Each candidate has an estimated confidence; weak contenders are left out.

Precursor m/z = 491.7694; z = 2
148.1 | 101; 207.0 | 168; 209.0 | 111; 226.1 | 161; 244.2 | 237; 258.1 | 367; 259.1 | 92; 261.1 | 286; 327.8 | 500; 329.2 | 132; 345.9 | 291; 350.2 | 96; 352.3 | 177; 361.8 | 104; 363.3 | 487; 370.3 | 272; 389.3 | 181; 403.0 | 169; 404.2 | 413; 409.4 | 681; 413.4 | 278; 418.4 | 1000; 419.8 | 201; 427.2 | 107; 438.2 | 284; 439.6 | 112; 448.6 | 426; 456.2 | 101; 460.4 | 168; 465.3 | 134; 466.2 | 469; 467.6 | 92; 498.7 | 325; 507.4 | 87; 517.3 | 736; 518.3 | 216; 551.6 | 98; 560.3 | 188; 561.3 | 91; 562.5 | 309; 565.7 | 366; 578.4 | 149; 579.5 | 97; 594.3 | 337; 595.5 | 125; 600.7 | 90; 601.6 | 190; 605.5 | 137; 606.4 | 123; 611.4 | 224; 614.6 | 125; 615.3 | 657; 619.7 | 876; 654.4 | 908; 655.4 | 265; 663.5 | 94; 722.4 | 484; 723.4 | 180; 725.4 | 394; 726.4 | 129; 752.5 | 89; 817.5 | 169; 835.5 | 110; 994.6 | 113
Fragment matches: 148.1 = y(1) +E, 261.1 = y(2) +L, 389.3 = y(3) +K, 460.4 = y(4) +A, 517.3 = y(5) +G, 654.4 = y(6) +H, 327.8 = y(6) 2+, 725.4 = y(7) +A, 363.3 = y(7) 2+, 419.8 = y(8) 2+ +I, 448.6 = y(9) 2+ +G, 258.1 = b(3) +SGI, 329.2 = b(4) +A, 466.2 = b(5) +H, 594.3 = b(7) +GA, 722.4 = b(8) +K, 835.5 = b(9) +L, 418.4 = b(9) 2+, 817.5 = b(9)-H2O, 438.2 = a(5), 518.3 = y(5) M+1, 595.5 = b(7) M+1, 655.4 = y(6) M+1, 723.4 = b(8) M+1, 726.4 = y(7) M+1
Proposed peptide: SGIAHGAKLE
Assignment confidence: firm, 99%
Modified residues: none | Molecular formula: C42H71N13O14 | Theoretical neutral mass: 981.5243 Da | Mass error: -0.1 ppm | Share of listed intensity explained: 51% | Cleavages seen: 9 of 9 | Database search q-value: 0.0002 | Protein match: Putative aldehyde dehydrogenase-like protein C9E9.09c (SPAC9E9.09c, O14293) | Taxon: Schizosaccharomyces pombe | Precursor neutral mass: 981.524 Da

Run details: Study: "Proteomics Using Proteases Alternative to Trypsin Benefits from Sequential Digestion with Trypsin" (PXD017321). Organism(s): Schizosaccharomyces pombe OY26. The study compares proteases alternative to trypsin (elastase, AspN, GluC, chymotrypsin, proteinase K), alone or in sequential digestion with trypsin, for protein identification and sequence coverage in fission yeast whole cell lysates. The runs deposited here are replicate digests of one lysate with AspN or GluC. Recorded for this sample: strain: oy26; material: whole cell lysate; extract: in-gel digest with GluC. Cleavage enzyme: Glu-C. Fragmentation by CID; spectra measured on LTQ Orbitrap Elite. Expect fragment mass errors of up to 0.5 m/z.